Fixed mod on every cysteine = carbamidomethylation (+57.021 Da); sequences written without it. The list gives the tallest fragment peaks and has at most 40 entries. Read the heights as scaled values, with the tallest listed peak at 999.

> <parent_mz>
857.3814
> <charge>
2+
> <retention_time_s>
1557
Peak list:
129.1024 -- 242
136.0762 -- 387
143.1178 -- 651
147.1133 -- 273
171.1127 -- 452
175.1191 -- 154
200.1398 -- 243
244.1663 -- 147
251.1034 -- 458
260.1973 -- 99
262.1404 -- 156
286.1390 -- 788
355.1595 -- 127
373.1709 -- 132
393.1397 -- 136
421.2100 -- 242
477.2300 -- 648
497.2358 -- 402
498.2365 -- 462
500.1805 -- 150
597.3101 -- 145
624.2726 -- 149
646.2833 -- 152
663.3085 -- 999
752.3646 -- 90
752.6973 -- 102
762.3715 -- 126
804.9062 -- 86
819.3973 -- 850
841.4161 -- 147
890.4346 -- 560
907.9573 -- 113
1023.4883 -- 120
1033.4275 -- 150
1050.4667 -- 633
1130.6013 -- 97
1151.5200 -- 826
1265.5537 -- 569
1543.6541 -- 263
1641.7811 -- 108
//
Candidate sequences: {"AVDYNTCAGVWSQDK": 0.99}
Mods: only the fixed ones; Formula: C73H108N20O26S; Calculated monoisotopic mass: 1712.7464 Da; Protein match: YTH domain-containing family protein 2 (YTHDF2, Q9Y5A9); Position in protein: 476-490; Species: Homo sapiens; Observed mass: 1712.748 Da; Order not fixed by the main ion series: A1-V2, S12-Q13
Assigned peaks: 129.10 (y(1)-H2O+) | 136.08 (immonium Y) | 143.12 (a(2)+) | 147.11 (y(1)+) | 171.11 (b(2)+) | 262.14 (y(2)+) | 286.14 (b(3)+) | 373.17 (y(3)-NH3+) | 393.14 (int DYN) | 477.23 (y(4)+) | 624.27 (y(11)-H2O++) | 646.28 (b(6)-H2O+) | 663.31 (y(5)+) | 762.37 (y(6)+) | 819.40 (y(7)+) | 890.43 (y(8)+) | 1033.43 (b(10)-H2O+) | 1050.47 (y(9)+) | 1151.52 (y(10)+) | 1265.55 (y(11)+) | 1543.65 (y(13)+)

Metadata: Source organism: Homo sapiens. Fragmented by HCD.